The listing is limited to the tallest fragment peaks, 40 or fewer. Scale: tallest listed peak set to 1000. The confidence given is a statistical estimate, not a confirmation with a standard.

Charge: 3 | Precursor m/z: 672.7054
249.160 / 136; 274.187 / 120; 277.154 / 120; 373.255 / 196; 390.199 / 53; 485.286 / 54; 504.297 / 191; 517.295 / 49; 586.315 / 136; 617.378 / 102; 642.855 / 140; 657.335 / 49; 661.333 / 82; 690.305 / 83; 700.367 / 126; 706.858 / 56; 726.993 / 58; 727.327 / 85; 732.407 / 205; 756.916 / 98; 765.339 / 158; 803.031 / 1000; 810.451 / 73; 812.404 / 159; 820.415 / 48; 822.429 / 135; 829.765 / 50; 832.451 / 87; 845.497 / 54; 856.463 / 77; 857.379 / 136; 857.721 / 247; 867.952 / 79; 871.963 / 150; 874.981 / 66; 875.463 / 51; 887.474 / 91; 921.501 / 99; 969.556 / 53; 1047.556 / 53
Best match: SSTLKPEIISDLDLMVVR - almost certain, 99%
Modified residues: none
Calculated mass: 2015.0973 Da
Intensity explained: 41%
Bonds covered: 10 of 17
Neutral mass: 2015.094 Da
Specificity: one end was not made by the enzyme
Residues whose order the peaks leave open: S1-K5, P6-I8, S10-D11
Peak annotations: 274.187 is y2, 373.255 is y3, 485.286 is b9^2, 504.297 is y4, 517.295 is b5, 586.315 is b11^2, 617.378 is y5, 642.855 is b12^2, 700.367 is b13^2, 732.407 is y6, 756.916 is b14^2, 822.429 is b15^2, 845.497 is y7, 856.463 is b8, 871.963 is b16^2, 921.501 is b17^2, 969.556 is b9, 1047.556 is y9

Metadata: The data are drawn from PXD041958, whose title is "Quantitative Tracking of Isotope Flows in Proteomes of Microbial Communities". Chemoautotrophic acid mine drainage biofilms grown in laboratory bioreactors with (15NH4)2SO4 as nitrogen source; whole-cell protein extract digested and analysed by LC-MS/MS on an LTQ Orbitrap Velos with Orbitrap MS2. Experimental condition: organism: acid mine drainage microbial community; material: biofilm; time: time point 0; setting: laboratory bioreactor, 40 °C, aerobic. Digestion of the proteins employed trypsin. Instrument: LTQ Orbitrap Velos (fragmentation by CID).